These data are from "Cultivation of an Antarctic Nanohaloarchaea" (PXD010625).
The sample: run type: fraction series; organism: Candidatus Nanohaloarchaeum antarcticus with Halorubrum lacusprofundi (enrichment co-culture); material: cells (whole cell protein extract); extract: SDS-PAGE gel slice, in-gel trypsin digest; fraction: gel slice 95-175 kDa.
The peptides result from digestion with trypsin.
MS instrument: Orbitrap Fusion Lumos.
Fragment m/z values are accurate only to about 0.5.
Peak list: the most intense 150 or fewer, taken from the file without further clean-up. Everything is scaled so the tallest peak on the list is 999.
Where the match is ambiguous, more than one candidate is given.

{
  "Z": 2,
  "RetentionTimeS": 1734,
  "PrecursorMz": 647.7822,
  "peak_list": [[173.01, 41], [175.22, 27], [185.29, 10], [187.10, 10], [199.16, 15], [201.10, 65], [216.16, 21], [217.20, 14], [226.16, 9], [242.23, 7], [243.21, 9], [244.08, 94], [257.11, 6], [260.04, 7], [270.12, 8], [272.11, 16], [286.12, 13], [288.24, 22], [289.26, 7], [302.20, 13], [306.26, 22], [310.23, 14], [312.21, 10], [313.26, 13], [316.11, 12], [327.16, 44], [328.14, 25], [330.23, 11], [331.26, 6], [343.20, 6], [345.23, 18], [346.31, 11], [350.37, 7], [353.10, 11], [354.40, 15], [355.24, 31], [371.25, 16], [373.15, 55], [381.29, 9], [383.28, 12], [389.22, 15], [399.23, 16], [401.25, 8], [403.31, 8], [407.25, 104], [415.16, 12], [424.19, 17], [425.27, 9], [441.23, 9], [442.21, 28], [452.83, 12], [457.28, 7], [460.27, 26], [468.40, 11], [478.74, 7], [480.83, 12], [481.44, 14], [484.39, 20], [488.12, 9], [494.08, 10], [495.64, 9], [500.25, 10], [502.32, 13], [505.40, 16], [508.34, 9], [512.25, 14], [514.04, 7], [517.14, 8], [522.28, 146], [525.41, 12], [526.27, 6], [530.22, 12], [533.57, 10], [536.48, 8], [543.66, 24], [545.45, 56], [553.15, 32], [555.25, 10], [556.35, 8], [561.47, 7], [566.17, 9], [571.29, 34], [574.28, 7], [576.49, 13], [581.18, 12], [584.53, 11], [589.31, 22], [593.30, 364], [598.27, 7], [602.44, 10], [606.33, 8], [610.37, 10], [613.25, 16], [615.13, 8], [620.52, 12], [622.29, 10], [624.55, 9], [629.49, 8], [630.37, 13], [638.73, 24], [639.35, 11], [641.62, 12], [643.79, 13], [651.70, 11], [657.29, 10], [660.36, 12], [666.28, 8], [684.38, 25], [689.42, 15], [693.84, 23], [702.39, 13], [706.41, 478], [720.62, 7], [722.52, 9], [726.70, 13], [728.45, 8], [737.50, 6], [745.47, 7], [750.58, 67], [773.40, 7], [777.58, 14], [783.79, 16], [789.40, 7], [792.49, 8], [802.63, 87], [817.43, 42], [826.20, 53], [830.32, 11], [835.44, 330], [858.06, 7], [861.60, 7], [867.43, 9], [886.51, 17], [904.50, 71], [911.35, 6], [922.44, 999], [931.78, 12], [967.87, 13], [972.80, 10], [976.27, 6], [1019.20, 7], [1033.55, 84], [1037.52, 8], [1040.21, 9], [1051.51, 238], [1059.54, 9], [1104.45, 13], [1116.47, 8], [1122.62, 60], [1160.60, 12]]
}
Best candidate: GDAESELADTMR (confidence 0.99)
Calculated mass: 1293.5507 Da
Intensity explained: 67%
Backbone bonds with an ion: 10 of 11
Observed mass: 1293.550 Da
Residues the ladder does not order: G1-D2
Fragment annotation:
922.44: y8
706.41: y6
593.30: y5
835.44: y7
1051.51: y9
522.28: y4
407.25: y3
244.08: b3
1033.55: y9-H2O
904.50: y8-H2O
1122.62: y10
373.15: b4
817.43: y7-H2O
173.01: b2
571.29: b6-H2O
355.24: b4-H2O
442.21: b5-H2O
175.22: y1
460.27: b5
684.38: b7-H2O
638.73: p-H2O²⁺
306.26: y2
288.24: y2-H2O
589.31: b6
216.16: a3